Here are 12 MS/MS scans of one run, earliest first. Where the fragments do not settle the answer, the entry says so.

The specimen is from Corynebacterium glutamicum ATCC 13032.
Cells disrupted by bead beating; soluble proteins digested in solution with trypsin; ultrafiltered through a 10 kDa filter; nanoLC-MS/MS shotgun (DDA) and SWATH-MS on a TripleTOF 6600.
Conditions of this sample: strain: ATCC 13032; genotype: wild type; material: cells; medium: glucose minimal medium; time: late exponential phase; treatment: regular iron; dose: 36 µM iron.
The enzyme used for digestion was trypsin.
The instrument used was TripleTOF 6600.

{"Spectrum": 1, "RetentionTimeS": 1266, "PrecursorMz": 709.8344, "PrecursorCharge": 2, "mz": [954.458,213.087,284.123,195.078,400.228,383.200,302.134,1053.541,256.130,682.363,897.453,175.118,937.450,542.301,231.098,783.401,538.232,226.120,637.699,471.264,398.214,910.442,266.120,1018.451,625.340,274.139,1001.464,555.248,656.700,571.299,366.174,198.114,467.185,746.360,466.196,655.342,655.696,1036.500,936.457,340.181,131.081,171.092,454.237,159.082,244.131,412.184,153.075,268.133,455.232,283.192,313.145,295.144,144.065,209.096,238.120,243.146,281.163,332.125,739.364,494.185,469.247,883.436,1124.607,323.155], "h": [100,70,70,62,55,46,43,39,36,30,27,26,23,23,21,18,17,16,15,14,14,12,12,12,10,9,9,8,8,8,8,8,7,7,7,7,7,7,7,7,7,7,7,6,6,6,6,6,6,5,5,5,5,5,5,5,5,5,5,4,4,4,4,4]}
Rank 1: (+42.01)-TSAVGNTGM(+15.99)AAPQR, probability 99%
PTMs: acetylation on the N-terminus and oxidation on M9
Precursor mass error: -5.4 ppm
Share of listed intensity explained: 43%
Species: Corynebacterium glutamicum
Measured neutral mass: 1417.654 Da
Residues the ladder does not order: V4-T7, G8-M9, P12-Q13
Explained peaks: y1 (175.118), y3 (400.228), y4 (471.264), y5 (542.301), y7 (746.360), b1 (144.065), b2 (231.098), b3 (302.134), y4-NH3 (454.237), y6-CH4SO (625.340), y7-CH4SO (682.363), y9-CH4SO (897.453), y11-CH4SO (1053.541), b2-H2O (213.087), b3-H2O (284.123), a3 (274.139)

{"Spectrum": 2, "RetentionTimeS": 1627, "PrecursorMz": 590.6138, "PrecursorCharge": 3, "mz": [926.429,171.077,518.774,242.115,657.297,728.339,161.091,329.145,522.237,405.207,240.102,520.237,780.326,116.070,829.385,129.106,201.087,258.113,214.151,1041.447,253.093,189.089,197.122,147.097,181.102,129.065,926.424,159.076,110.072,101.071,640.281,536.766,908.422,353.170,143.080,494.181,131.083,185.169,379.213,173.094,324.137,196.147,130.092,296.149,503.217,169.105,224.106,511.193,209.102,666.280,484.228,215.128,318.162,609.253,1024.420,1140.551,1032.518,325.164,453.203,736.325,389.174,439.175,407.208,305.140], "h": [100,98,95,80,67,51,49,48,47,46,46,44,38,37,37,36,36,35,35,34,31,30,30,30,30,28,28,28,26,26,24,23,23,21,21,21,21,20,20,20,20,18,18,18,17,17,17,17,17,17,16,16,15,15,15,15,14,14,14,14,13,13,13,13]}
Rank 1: TSAEQIVDPTAHDSGNK, probability 99%
PTMs: none
Precursor mass error: -1.8 ppm
Share of listed intensity explained: 52%
Species: Corynebacterium glutamicum
Measured neutral mass: 1768.820 Da
Residues the ladder does not order: T1-S2, A3-E4, Q5-I6, S14-G15, N16-K17
Explained peaks: y2(2+) (131.083), y4 (405.207), y5 (520.237), y6 (657.297), y6(2+) (329.145), y7 (728.339), y8 (829.385), y9 (926.429), y10 (1041.447), y11 (1140.551), b2 (189.089), b4 (389.174), y5-NH3 (503.217), y6-NH3 (640.281), y9-H2O (908.422), y10-NH3 (1024.420), b2-H2O (171.077), b3-H2O (242.115), a2 (161.091), int(SA) (159.076), int(TA) (173.094), int(AE) (201.087), int(AH) (209.102), int(HD) (253.093), int(PTAH) (407.208), immonium Q (101.071), immonium H (110.072)

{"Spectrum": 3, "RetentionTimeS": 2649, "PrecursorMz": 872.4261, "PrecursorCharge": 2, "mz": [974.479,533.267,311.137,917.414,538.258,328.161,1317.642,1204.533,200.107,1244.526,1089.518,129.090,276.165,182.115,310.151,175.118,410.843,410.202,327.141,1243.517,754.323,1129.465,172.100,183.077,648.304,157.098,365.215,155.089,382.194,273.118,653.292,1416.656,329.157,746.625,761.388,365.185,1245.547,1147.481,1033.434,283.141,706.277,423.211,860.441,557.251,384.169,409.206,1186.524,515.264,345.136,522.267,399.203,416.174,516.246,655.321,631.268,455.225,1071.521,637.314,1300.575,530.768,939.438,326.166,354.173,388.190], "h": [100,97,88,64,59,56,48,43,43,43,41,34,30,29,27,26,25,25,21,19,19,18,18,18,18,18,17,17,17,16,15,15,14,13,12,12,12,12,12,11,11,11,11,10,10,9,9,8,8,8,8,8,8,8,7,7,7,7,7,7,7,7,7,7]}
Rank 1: QAQVLDDGGVIDQETR, probability 99%
PTMs: none
Precursor mass error: -3.4 ppm
Share of listed intensity explained: 50%
Species: Corynebacterium glutamicum
Measured neutral mass: 1742.838 Da
Residues the ladder does not order: Q1-Q3, Q13-E14
Explained peaks: y1 (175.118), y2 (276.165), y4 (533.267), y5 (648.304), y6 (761.388), y7 (860.441), y9 (974.479), y10 (1089.518), y11 (1204.533), y12 (1317.642), b3 (328.161), y3-NH3 (388.190), y4-H2O (515.264), y4-NH3 (516.246), y5-NH3 (631.268), y10-H2O (1071.521), y11-H2O (1186.524), b2-NH3 (183.077), b3-H2O (310.151), b3-NH3 (311.137), b4-NH3 (410.202), int(GV) (157.098)

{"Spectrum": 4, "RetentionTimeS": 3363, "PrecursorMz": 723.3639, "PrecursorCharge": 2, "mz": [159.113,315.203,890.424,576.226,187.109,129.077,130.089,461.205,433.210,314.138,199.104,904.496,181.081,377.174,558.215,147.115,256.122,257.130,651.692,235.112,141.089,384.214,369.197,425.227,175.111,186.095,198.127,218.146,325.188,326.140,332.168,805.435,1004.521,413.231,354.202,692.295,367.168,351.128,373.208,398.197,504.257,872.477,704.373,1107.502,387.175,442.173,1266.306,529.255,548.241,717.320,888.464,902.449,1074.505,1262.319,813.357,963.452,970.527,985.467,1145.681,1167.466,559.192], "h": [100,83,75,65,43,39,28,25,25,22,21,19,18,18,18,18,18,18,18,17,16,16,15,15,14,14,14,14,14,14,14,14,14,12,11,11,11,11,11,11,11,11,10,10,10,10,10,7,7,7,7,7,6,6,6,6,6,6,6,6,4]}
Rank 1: SVAGQLPTDFDPAK, probability 90%
PTMs: none
Precursor mass error: -4.5 ppm
Share of listed intensity explained: 40%
Species: Corynebacterium glutamicum
Measured neutral mass: 1444.713 Da
Residues the ladder does not order: S1-V2, A3-L6, P7-D11
Explained peaks: y1 (147.115), y2 (218.146), y3 (315.203), y8 (890.424), b2 (187.109), y1-NH3 (130.089), a2 (159.113), int(PTDF) (461.205), int(PTDFD) (576.226)

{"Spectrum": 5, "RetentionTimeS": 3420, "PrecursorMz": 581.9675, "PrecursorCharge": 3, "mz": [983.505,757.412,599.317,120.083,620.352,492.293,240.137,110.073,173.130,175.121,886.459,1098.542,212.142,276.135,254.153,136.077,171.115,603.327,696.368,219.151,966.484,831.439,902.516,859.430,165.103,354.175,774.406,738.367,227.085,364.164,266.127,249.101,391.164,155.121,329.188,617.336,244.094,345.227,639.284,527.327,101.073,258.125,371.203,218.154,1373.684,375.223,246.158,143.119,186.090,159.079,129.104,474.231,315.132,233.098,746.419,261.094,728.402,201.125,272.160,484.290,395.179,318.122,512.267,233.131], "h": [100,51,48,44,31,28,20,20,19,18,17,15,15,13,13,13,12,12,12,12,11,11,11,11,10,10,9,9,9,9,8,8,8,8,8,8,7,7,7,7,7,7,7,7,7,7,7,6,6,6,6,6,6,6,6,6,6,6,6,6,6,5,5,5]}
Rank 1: IGTVFQDPEHQFVAR, probability 99%
PTMs: none
Precursor mass error: +3.8 ppm
Share of listed intensity explained: 59%
Species: Corynebacterium glutamicum
Measured neutral mass: 1742.881 Da
Residues the ladder does not order: I1-G2, F5-Q6
Explained peaks: y1 (175.121), y2 (246.158), y3 (345.227), y4 (492.293), y5 (620.352), y6 (757.412), y7 (886.459), y8 (983.505), y9 (1098.542), y11 (1373.684), b2 (171.115), b3 (272.160), y5-NH3 (603.327), y8-NH3 (966.484), b3-H2O (254.153), a2 (143.119), int(GT) (159.079), int(TV-CO) (173.130), int(TV) (201.125), int(QD) (244.094), int(HQ) (266.127), int(FQ) (276.135), int(PEH) (364.164), int(FQD) (391.164), int(HQFV) (512.267), immonium Q (101.073), immonium H (110.073), immonium F (120.083)

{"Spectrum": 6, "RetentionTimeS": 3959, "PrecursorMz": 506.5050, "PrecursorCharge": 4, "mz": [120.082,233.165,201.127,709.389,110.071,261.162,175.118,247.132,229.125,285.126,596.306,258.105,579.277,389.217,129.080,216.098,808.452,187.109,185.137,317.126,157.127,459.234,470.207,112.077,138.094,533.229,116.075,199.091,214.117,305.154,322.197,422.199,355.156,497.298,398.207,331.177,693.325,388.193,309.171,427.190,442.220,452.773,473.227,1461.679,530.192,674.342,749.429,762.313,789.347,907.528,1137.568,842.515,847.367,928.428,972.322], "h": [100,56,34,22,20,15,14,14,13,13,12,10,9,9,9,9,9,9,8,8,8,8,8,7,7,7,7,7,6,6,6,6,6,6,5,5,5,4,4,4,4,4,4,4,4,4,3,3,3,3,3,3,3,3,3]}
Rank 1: GALSQSGGDIDDVVLHHFR, probability 90%
PTMs: none
Precursor mass error: -0.5 ppm
Share of listed intensity explained: 36%
Species: Corynebacterium glutamicum
Measured neutral mass: 2021.991 Da
Residues the ladder does not order: G1-I10, H16-F18
Explained peaks: y1 (175.118), y4 (596.306), y5 (709.389), y6 (808.452), y7 (907.528), y9 (1137.568), y3-NH3 (442.220), y4-NH3 (579.277), y11-H2O(2+) (674.342), immonium H (110.071), immonium F (120.082)

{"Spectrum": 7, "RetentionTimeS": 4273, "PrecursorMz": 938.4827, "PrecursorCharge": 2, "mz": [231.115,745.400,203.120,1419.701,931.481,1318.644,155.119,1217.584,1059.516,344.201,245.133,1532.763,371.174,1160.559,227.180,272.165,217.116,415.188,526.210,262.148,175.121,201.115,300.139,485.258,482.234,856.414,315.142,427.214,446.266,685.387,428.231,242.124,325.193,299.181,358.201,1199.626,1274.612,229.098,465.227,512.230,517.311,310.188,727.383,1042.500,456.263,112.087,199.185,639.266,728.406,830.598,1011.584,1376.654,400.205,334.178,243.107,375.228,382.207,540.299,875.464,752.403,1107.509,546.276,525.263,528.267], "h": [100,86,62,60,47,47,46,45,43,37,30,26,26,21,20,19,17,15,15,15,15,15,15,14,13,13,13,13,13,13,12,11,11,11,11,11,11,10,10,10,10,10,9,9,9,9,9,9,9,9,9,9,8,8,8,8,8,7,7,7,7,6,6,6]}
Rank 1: VMLITTGTQGEPMAALSR, probability 99%
PTMs: none
Precursor mass error: -4.6 ppm
Share of listed intensity explained: 60%
Species: Corynebacterium glutamicum
Measured neutral mass: 1874.951 Da
Residues the ladder does not order: V1-M2, G10-E11, P12-M13
Explained peaks: y1 (175.121), y2 (262.148), y3 (375.228), y4 (446.266), y5 (517.311), y7 (745.400), y9 (931.481), y10 (1059.516), y11 (1160.559), y12 (1217.584), y13 (1318.644), y14 (1419.701), y15 (1532.763), b2 (231.115), b3 (344.201), y7-H2O (727.383), y10-NH3 (1042.500), a2 (203.120), int(PM) (229.098), int(ML) (245.133), int(PMAA) (371.174), immonium R-NH3 (112.087)

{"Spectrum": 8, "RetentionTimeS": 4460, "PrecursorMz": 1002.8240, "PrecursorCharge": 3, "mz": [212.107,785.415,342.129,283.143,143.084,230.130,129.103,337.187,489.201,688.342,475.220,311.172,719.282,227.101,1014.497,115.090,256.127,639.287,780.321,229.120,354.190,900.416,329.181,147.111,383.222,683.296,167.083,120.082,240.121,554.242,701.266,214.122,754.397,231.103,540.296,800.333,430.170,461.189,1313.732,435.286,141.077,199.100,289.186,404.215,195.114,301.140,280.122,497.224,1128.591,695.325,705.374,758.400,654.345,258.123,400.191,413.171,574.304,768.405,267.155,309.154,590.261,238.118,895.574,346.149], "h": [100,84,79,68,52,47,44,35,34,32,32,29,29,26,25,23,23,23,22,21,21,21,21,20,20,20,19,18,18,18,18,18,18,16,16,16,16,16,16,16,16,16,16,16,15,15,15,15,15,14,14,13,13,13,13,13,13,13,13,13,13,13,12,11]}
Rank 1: AAASAPEDFTEVTKFQSVINDPNVADAAK, probability 60%
Measured neutral mass: 3005.450 Da
Explained peaks: y1 (147.111), y3 (289.186), y4 (404.215), y8 (785.415), y10 (1014.497), b3 (214.122), y1-H2O (129.103), y5-H2O(2+) (229.120), b4-H2O (283.143), immonium F (120.082)

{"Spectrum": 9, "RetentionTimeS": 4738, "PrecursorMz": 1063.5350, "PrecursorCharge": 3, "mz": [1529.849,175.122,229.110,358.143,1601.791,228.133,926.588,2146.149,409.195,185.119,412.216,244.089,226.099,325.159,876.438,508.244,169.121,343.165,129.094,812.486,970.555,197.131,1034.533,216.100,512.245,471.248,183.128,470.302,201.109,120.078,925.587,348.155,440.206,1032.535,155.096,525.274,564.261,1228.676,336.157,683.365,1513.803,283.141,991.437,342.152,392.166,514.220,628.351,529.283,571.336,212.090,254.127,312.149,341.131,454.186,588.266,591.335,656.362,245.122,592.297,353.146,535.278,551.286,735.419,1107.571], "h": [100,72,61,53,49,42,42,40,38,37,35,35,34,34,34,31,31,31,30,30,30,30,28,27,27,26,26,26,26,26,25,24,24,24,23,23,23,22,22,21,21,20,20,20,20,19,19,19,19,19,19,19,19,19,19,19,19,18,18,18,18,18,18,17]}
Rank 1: LNNEVETQDGPVTFDGEFDRIALGTPVVR, probability 90%
PTMs: none
Precursor mass error: +1.4 ppm
Share of listed intensity explained: 23%
Species: Corynebacterium glutamicum
Measured neutral mass: 3187.583 Da
Residues the ladder does not order: L1-N2, N3-D9, G10-D15, G16-R20, A22-T25, P26-V28
Explained peaks: y1 (175.122), y4 (470.302), y8 (812.486), y9 (925.587), y14 (1529.849), y20 (2146.149), b2 (228.133), b4-NH3 (454.186), int(NEV) (343.165), immonium F (120.078)

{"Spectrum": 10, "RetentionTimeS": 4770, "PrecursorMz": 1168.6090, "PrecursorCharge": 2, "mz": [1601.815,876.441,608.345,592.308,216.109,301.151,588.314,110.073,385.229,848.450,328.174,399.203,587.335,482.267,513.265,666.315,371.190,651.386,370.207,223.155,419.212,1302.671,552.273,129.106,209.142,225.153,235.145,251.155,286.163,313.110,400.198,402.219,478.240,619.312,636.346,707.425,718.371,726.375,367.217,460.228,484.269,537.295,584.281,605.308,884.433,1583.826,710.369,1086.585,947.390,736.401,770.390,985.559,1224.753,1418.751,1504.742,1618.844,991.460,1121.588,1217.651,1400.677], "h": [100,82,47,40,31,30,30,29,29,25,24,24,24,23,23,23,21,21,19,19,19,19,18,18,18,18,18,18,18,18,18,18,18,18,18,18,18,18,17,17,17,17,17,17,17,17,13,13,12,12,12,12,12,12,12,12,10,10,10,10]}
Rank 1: GITNLHVPSDVIVDASMPAMIR, probability 90%
PTMs: none
Precursor mass error: +0.3 ppm
Share of listed intensity explained: 31%
Species: Corynebacterium glutamicum
Measured neutral mass: 2335.203 Da
Residues the ladder does not order: G1-H6, S9-D10, V11-V13, A15-S16, P18-R22
Explained peaks: y5 (587.335), y6 (718.371), y8 (876.441), y9 (991.460), y12 (1302.671), y14 (1504.742), y15 (1601.815), b6 (636.346), b16 (1618.844), y3-NH3 (402.219), y13-NH3 (1400.677), b5-NH3 (482.267), b6-NH3 (619.312), immonium H (110.073)

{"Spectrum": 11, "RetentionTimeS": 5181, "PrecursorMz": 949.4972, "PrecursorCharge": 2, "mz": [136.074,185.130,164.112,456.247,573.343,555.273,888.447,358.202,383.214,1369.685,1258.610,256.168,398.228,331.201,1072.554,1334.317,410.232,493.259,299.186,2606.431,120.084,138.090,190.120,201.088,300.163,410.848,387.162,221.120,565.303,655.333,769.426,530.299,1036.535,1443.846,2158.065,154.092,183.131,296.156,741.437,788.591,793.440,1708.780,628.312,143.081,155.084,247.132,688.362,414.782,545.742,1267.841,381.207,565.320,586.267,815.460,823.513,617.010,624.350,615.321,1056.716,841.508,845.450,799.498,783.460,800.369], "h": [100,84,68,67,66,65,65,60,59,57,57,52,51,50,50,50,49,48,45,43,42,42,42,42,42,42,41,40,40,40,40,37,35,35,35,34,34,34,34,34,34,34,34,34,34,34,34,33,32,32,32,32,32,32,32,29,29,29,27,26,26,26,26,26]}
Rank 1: LAAAEAIADIAAEDLEVGR, probability 90%
PTMs: none
Precursor mass error: +0.3 ppm
Share of listed intensity explained: 19%
Species: Corynebacterium glutamicum
Measured neutral mass: 1896.980 Da
Residues the ladder does not order: L1-A2, A4-E5, A6-I7, A8-D9, I10-A11, A12-E13, L15-R19
Explained peaks: y5 (573.343), y6 (688.362), y8 (888.447), y10 (1072.554), y12 (1258.610), b2 (185.130), b3 (256.168), b5 (456.247), y7-NH3 (800.369)

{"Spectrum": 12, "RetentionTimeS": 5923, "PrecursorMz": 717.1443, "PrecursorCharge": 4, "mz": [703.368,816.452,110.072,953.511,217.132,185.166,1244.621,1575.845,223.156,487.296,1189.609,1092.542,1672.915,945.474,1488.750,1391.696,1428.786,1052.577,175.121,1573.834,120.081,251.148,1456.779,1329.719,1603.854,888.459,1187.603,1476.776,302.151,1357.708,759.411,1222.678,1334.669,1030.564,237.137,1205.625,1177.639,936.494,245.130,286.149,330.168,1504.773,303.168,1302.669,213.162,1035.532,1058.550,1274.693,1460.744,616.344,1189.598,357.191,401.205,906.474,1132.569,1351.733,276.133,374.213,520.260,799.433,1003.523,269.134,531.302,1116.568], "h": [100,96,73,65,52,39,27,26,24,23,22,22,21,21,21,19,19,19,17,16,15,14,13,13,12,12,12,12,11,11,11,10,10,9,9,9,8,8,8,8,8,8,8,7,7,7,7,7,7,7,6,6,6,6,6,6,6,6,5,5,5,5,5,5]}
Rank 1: LVPFGAFVRVEEGIEGLVHISELAQR, probability 90%
PTMs: none
Precursor mass error: -2.4 ppm
Share of listed intensity explained: 52%
Species: Corynebacterium glutamicum
Measured neutral mass: 2864.548 Da
Residues the ladder does not order: L1-V2, P3-I14, G16-L17, A24-Q25
Explained peaks: y1 (175.121), y3 (374.213), y4 (487.296), y5 (616.344), y6 (703.368), y7 (816.452), y8 (953.511), y9 (1052.577), y11 (1222.678), y12 (1351.733), b2 (213.162), y2-NH3 (286.149), y3-NH3 (357.191), y7-NH3 (799.433), y8-NH3 (936.494), a2 (185.166), int(HI-CO) (223.156), int(HI) (251.148), int(FGA) (276.133), int(PFG) (302.151), immonium H (110.072), immonium F (120.081)